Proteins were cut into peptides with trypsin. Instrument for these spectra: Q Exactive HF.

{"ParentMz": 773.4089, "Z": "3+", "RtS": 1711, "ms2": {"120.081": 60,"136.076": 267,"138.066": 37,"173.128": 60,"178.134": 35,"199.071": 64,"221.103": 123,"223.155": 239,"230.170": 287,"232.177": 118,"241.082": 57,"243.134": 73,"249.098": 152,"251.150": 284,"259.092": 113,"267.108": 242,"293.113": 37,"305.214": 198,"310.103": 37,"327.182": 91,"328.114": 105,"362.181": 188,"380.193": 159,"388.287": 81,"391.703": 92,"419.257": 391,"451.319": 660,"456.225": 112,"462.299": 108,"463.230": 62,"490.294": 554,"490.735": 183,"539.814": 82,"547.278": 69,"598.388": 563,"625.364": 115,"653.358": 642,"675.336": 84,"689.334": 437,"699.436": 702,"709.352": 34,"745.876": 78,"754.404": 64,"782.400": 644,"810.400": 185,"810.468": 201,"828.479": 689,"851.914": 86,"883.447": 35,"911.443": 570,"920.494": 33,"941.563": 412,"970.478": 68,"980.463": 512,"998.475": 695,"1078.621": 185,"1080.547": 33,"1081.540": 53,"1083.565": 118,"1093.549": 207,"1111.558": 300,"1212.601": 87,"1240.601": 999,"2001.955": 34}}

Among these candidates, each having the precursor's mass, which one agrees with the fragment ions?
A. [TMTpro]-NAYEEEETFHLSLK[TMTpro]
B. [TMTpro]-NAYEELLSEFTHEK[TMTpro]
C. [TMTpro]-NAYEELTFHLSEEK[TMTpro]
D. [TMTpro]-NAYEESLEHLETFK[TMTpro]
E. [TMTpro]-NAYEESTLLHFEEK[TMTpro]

[TMTpro]-NAYEESLEHLETFK[TMTpro], listed as D. Count the b and y ions that match: 6 for A, 6 for B, 6 for C, 18 for D and 8 for E.

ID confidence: 0.99
Interpreted peaks: 1240.601 (b8) | 699.436 (y3) | 998.475 (b6) | 828.479 (y4) | 451.319 (y1) | 782.400 (b4) | 653.358 (b3) | 911.443 (b5) | 598.388 (y2) | 490.294 (b2) | 980.463 (b6-H2O) | 689.334 (b9++) | 941.563 (y5) | 419.257 (b1) | 1111.558 (b7) | 251.150 (internal HL) | 136.076 (Imm-Y) | 267.108 (internal EH) | 223.155 (internal HL-CO) | 1093.549 (b7-H2O) | 810.468 (y4-H2O) | 305.214 (tag ion) | 362.181 (internal LEH-H2O) | 1078.621 (y6) | 810.400 (b11++) | 380.193 (internal LEH) | 249.098 (internal EH-H2O) | 1083.565 (a7) | 625.364 (a3) | 259.092 (internal EE) | 462.299 (a2) | 1212.601 (a8) | 851.914 (b12-H2O++) | 539.814 (y6++) | 745.876 (b10++) | 243.134 (internal LE) | 970.478 (a6) | 754.404 (a4) | 120.081 (Imm-F) | 241.082 (internal EE-H2O) | 293.113 (internal YE) | 883.447 (a5)